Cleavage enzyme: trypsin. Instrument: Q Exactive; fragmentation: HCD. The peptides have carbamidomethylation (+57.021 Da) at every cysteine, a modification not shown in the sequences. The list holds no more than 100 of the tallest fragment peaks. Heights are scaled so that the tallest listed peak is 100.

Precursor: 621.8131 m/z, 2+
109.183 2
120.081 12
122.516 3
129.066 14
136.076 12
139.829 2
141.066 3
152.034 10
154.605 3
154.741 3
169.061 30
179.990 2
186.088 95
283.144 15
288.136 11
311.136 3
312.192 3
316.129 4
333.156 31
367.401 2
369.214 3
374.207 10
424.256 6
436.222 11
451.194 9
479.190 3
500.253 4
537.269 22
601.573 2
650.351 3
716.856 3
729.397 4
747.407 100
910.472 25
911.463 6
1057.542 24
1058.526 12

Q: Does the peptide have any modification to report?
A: The answer is no.

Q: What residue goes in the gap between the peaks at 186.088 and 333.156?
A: The gap amounts to 147.068; the matching residue is phenylalanine (F) at residue mass 147.068.

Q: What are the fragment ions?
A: imm F 120.081; imm Y 136.076; b2-NH3 169.061; b2 186.088; internal-PLT 312.192; b3-NH3 316.129; b3 333.156; internal-PLTG 369.214; y7 2+ 374.207; y4 436.222; b4-NH3 479.190; internal-PLTGM 500.253; y5 537.269; y6 650.351; y7-H2O 729.397; y7 747.407; y8 910.472; y9 1057.542

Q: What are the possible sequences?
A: GQFYPLTGMTK - 99%